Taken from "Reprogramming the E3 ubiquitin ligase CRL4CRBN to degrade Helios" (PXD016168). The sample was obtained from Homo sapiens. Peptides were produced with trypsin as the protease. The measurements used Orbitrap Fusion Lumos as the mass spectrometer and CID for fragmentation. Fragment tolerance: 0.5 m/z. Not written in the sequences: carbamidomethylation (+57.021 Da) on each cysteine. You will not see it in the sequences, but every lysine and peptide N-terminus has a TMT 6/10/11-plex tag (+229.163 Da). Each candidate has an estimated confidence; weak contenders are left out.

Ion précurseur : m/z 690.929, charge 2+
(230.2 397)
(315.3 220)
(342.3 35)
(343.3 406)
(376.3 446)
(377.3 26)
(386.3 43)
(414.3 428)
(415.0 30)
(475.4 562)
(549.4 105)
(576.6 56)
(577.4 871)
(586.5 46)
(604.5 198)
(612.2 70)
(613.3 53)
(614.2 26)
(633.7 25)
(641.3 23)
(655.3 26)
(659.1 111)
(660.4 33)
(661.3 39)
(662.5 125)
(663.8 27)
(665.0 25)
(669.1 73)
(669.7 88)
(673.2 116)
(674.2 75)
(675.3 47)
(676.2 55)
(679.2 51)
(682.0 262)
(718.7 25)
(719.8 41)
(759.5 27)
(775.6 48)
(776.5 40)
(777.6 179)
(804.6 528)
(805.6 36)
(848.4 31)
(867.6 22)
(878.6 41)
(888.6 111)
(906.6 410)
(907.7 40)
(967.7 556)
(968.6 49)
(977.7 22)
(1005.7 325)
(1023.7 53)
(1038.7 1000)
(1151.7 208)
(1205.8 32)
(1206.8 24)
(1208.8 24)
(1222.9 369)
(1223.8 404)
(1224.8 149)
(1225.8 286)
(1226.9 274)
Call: IAYLSEVK - confident, 99%
Modifications: only the fixed ones | Theoretical neutral mass: 1379.8430 Da | Matched intensity: 67% | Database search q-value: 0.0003 | Taxon: Homo sapiens | Neutral mass: 1379.843 Da | Order not shown by the fragments: L4-S5
What each peak is:
(230.2 397) <?>
(315.3 220) <a1>
(342.3 35) <?>
(343.3 406) <b1>
(376.3 446) <y1>
(377.3 26) <y1+i>
(386.3 43) <a2>
(414.3 428) <b2>
(415.0 30) <?>
(475.4 562) <y2>
(549.4 105) <a3>
(576.6 56) <?>
(577.4 871) <b3>
(586.5 46) <y3-H2O>
(604.5 198) <y3>
(612.2 70) <?>
(613.3 53) <?>
(614.2 26) <?>
(633.7 25) <?>
(641.3 23) <?>
(655.3 26) <?>
(659.1 111) <?>
(660.4 33) <?>
(661.3 39) <?>
(662.5 125) <a4>
(663.8 27) <?>
(665.0 25) <?>
(669.1 73) <?>
(669.7 88) <?>
(673.2 116) <?>
(674.2 75) <?>
(675.3 47) <?>
(676.2 55) <?>
(679.2 51) <?>
(682.0 262) <precursor-H2O^2>
(718.7 25) <?>
(719.8 41) <?>
(759.5 27) <b5-H2O>
(775.6 48) <?>
(776.5 40) <?>
(777.6 179) <b5>
(804.6 528) <y5>
(805.6 36) <y5+i>
(848.4 31) <?>
(867.6 22) <?>
(878.6 41) <a6>
(888.6 111) <b6-H2O>
(906.6 410) <b6>
(907.7 40) <b6+i>
(967.7 556) <y6>
(968.6 49) <y6+i>
(977.7 22) <a7>
(1005.7 325) <b7>
(1023.7 53) <?>
(1038.7 1000) <y7>
(1151.7 208) <?>
(1205.8 32) <?>
(1206.8 24) <?>
(1208.8 24) <?>
(1222.9 369) <?>
(1223.8 404) <?>
(1224.8 149) <?>
(1225.8 286) <?>
(1226.9 274) <?>